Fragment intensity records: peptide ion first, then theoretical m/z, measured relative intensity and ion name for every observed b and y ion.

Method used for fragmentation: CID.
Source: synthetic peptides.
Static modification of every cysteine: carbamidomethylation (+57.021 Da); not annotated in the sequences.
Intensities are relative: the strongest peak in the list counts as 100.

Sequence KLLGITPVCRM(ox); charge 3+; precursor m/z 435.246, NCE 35
166.053 1 y(1)
178.139 1 b(3)^2+
241.596 3 y(3)^2+
242.186 3 b(2)
263.192 1 b(5)^2+
291.130 3 y(4)^2+
313.715 16 b(6)^2+
322.154 1 y(2)
339.657 100 y(5)^2+
355.270 1 b(3)
362.242 3 b(7)^2+
390.181 30 y(6)^2+
411.776 12 b(8)^2+
412.292 12 b(4)
475.233 1 y(8)^2+
482.185 17 y(3)
491.791 2 b(9)^2+
525.376 29 b(5)
531.775 2 y(9)^2+
569.842 2 b(10)^2+
581.253 4 y(4)
588.317 2 y(10)^2+
626.424 36 b(6)
678.306 19 y(5)
723.476 1 b(7)
779.354 1 y(6)
822.545 1 b(8)
892.438 1 y(7)

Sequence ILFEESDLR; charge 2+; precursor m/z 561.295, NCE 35
175.119 1 y(1)
227.175 20 b(2)
288.203 15 y(2)
310.156 1 y(5)^2+
374.244 5 b(3)
403.230 3 y(3)
448.211 25 y(7)^2+
490.262 10 y(4)
503.286 7 b(4)
504.753 5 y(8)^2+
619.305 17 y(5)
632.329 4 b(5)
719.361 1 b(6)
748.347 22 y(6)
834.388 13 b(7)
895.416 100 y(7)
947.472 2 b(8)
1008.500 5 y(8)

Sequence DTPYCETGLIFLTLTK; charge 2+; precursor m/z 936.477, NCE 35
314.135 1 b(3)
361.245 1 y(3)
462.292 3 y(4)
477.198 1 b(4)
503.321 1 y(9)^2+
575.376 3 y(5)
618.366 1 y(11)^2+
637.229 1 b(5)
698.381 1 y(12)^2+
722.445 11 y(6)
766.271 1 b(6)
779.913 1 y(13)^2+
828.439 100 y(14)^2+
835.529 6 y(7)
867.319 2 b(7)
878.963 2 y(15)^2+
924.340 1 b(8)
948.613 2 y(8)
1005.634 7 y(9)
1037.424 3 b(9)
1106.682 7 y(10)
1150.509 6 b(10)
1235.725 5 y(11)
1297.577 2 b(11)
1395.755 6 y(12)
1410.661 4 b(12)
1511.709 2 b(13)
1558.819 1 y(13)
1624.793 1 b(14)
1655.871 1 y(14)
1725.840 1 b(15)

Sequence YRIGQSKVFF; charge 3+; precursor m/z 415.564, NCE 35
160.589 1 b(2)^2+
166.086 45 y(1)
217.132 1 b(3)^2+
245.642 2 b(4)^2+
309.672 21 b(5)^2+
313.155 15 y(2)
314.179 8 y(5)^2+
320.172 11 b(2)
353.188 3 b(6)^2+
378.208 5 y(6)^2+
406.719 59 y(7)^2+
417.235 1 b(7)^2+
433.256 5 b(3)
463.261 7 y(8)^2+
466.769 18 b(8)^2+
490.277 7 b(4)
540.303 100 b(9)^2+
540.318 100 y(4)
541.311 75 y(9)^2+
618.336 6 b(5)
627.350 26 y(5)
705.368 2 b(6)
755.409 1 y(6)
812.430 1 y(7)
833.463 1 b(7)
932.531 1 b(8)